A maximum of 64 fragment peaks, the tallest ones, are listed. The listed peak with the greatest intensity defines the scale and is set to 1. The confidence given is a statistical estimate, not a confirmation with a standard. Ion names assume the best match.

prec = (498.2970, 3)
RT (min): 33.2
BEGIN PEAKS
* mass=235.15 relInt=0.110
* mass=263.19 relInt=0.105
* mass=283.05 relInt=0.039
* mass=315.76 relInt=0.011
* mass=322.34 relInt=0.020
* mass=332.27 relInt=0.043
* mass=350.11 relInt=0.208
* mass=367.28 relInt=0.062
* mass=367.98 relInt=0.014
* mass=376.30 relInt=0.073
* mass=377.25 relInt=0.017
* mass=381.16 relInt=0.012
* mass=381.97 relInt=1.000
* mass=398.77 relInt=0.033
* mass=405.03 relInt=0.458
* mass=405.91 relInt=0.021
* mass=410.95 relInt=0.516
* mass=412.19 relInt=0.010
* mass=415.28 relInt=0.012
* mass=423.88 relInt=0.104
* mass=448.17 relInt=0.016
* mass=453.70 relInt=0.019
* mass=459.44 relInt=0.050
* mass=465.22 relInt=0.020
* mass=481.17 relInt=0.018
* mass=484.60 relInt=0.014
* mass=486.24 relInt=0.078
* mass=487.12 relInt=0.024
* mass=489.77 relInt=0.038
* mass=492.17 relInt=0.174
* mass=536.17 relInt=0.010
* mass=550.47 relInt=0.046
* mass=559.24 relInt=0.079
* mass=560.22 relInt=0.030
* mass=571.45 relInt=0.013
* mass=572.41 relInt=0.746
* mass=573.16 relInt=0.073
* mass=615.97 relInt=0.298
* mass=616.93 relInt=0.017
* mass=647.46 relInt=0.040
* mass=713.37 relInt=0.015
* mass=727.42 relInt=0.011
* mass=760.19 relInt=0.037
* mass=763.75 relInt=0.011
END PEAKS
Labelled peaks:
376.30  y1
367.28  y2^2
423.88  y3^2
459.44  y4^2
572.41  y6^2
381.97  y6^3
615.97  y7^2
410.95  y7^3
263.19  b2
350.11  b3
647.46  b6
760.19  b7
332.27  b3-H2O
550.47  b8-H2O^2
235.15  a2
377.25  y1 iso1
ID: DFSPEALK(tmt)K(tmt)
Conf.: very high
Calculated monoisotopic mass: 1491.8703 Da; Precursor mass error: -0.7 ppm; Share of listed intensity explained: 73%; Bond coverage: 6 of 8; Neutral mass: 1491.869 Da

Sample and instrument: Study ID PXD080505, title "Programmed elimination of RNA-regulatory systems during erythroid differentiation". Species listed for the study: Homo sapiens and Mus musculus. Digestion protease: trypsin. Fragment ions were generated by CID. MS2 resolution: low (0.5 m/z tolerance).